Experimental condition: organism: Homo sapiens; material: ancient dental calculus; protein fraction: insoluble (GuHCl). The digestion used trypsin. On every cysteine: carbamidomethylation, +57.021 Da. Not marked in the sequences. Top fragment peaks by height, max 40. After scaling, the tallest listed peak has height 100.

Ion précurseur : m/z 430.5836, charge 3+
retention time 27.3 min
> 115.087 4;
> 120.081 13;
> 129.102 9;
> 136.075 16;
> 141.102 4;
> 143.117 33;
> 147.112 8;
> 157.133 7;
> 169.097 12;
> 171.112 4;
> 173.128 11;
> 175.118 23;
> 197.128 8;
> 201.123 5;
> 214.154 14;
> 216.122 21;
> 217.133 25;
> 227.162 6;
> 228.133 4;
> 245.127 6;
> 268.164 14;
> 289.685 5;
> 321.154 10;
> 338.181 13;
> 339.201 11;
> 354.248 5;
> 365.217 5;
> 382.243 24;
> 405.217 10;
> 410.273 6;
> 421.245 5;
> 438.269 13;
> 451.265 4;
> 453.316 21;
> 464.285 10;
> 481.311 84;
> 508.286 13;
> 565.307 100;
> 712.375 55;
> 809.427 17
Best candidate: AK(me)PAVPFGGIYR 0.85
Modified residues: methylation on K2
Molecular formula: C62H96N16O14
Calculated monoisotopic mass: 1288.7292 Da
Precursor mass error: -0.2 ppm
Cleavages seen: 9 of 11
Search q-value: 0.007
Order not shown by the fragments: A1-K2, P3-A4
Annotated peaks: imm(F) = 120.081 | imm(Y) = 136.075 | internal PA-CO = 141.102 | internal AV-CO = 143.117 | internal PA = 169.097 | internal AV = 171.112 | y1 = 175.118 | b2-NH3 = 197.128 | b2 = 214.154 | internal PF-CO = 217.133 | internal GGI = 228.133 | internal PF = 245.127 | internal PAV = 268.164 | b6^2+ = 289.685 | y2-NH3 = 321.154 | y2 = 338.181 | a4 = 354.248 | b4-NH3 = 365.217 | b4 = 382.243 | y7^2+ = 405.217 | internal K(me)PAV = 410.273 | y3 = 451.265 | a5 = 453.316 | b5-NH3 = 464.285 | b5 = 481.311 | y4 = 508.286 | y5 = 565.307 | y6 = 712.375 | y7 = 809.427